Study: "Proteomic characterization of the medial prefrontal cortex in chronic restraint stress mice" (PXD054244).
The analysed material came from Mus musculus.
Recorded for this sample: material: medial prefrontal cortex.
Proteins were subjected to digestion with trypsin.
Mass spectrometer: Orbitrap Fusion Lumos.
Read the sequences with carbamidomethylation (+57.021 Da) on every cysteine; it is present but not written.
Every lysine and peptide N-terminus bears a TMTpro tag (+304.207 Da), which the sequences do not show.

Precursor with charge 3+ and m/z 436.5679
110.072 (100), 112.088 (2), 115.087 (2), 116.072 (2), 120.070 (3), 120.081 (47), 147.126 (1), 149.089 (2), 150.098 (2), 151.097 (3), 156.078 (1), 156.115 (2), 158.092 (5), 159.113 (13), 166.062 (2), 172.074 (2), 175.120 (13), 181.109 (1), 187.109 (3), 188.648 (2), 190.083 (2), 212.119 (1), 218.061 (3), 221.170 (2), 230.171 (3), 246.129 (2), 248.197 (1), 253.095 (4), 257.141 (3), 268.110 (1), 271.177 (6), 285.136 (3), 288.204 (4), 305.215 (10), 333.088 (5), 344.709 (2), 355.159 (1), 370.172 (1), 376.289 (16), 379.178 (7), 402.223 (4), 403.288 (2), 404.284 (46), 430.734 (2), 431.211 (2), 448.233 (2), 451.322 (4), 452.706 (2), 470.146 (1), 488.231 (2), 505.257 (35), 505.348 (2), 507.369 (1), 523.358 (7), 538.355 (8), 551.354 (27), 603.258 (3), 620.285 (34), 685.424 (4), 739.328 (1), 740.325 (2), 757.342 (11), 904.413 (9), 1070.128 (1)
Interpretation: VFHDGCLR
ID confidence: firm
PTMs: only the fixed ones
Calculated mass: 1306.6777 Da
Bonds covered: 7 of 7
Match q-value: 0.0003
Species: Mus musculus
Interpreted peaks:
imm(H)	110.072
imm(R-17)	112.088
imm(F)	120.081
y1-17	158.092
y1	175.120
internal GC	218.061
internal HD	253.095
internal FH-28	257.141
y2-17	271.177
internal FH	285.136
y2	288.204
tag ion	305.215
internal DGC	333.088
b3^2	344.709
y6-18^2	370.172
a1	376.289
y6^2	379.178
b4^2	402.223
b1	404.284
b5^2	430.734
y3-17	431.211
y3	448.233
y7^2	452.706
internal HDGC	470.146
y4-17	488.231
y4	505.257
a2	523.358
b2	551.354
y5-17	603.258
y5	620.285
y6-18	739.328
y6	757.342
y7	904.413